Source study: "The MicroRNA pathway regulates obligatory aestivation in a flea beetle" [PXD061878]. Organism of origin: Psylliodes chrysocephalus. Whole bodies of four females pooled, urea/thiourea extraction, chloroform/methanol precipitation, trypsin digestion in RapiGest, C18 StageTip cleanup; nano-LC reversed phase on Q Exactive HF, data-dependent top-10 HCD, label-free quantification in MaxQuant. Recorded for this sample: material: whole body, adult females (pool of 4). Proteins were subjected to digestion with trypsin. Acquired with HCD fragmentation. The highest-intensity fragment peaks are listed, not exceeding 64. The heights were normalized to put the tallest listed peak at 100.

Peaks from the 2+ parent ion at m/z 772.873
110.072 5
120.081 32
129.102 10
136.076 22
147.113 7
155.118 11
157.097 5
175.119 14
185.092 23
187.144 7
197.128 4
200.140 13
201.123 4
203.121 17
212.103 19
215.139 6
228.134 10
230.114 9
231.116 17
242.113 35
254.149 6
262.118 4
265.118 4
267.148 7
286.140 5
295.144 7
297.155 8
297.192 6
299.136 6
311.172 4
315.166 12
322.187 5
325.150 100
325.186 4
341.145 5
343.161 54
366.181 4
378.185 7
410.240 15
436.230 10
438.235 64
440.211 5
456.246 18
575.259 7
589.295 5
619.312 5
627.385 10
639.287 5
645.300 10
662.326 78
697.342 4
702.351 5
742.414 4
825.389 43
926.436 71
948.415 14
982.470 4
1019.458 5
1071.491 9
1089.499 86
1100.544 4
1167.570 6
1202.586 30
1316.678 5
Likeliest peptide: (ac)-AAGTLYTYPENFR
Estimated confidence: confident
Elemental formula: C71H101N17O22
Calculated mass: 1543.7307 Da
Backbone bonds with an ion: 10 of 12
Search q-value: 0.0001
Neutral mass: 1543.731 Da
Peak assignments: 325.150 = b4-H2O+ | 1089.499 = y8+ | 662.326 = y5+ | 926.436 = y7+ | 438.235 = b5-H2O+ | 343.161 = b4+ | 825.389 = y6+ | 242.113 = b3+ | 120.081 = immonium F | 1202.586 = y9+ | 185.092 = b2+ | 136.076 = immonium Y | 212.103 = internal AGT-H2O | 456.246 = b5+ | 175.119 = y1+ | 315.166 = a4+ | 436.230 = y3+ | 645.300 = y5-NH3+ | 1071.491 = y8-H2O+ | 230.114 = internal AGT | 187.144 = internal TL-CO | 215.139 = internal TL | 702.351 = b7-H2O+ | 341.145 = internal PEN | 322.187 = y2+ | 157.097 = a2+ | 619.312 = b6+ | 265.118 = internal YT | 262.118 = internal NF | 197.128 = internal TL-H2O